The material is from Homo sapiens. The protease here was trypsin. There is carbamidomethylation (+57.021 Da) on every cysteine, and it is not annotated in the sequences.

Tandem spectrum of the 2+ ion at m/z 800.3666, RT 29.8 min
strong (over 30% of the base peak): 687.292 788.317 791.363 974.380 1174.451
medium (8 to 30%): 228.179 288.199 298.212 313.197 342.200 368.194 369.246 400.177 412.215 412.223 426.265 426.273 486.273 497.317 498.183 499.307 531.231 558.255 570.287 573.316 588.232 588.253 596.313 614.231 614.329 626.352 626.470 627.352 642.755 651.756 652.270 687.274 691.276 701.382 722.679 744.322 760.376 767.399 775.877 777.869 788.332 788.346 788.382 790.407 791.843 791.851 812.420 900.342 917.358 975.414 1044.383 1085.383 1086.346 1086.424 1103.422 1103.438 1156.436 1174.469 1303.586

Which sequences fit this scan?
LLAQAEGEPCY(+79.97)IR
Reliability: high
Other candidates: -

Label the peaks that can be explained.
y2+ 288.20
b3+ 298.21
b4+ 426.27
b5+ 497.32
y3+ 531.23
b6+ 626.35
y10-H2O++ 642.76
y10++ 651.76
y11++ 687.27
y4+ 691.28
y5+ 788.32
p-H2O++ 791.36
p-NH3++ 791.85
b8+ 812.42
y6-NH3+ 900.34
y6+ 917.36
y7+ 974.38
y8+ 1103.42
y9-H2O+ 1156.44
y9+ 1174.45

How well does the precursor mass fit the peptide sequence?
That is an error of +1.4 ppm, since the calculated m/z is 800.3655.

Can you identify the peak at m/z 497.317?
m/z: 497.317 | Ion: b5+ | Description: the first 5 residues (LLAQA), charge 1+

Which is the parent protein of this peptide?
Non-receptor tyrosine-protein kinase TYK2 (TYK2, P29597), residues 282 to 294.

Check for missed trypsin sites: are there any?
Missed sites: 0.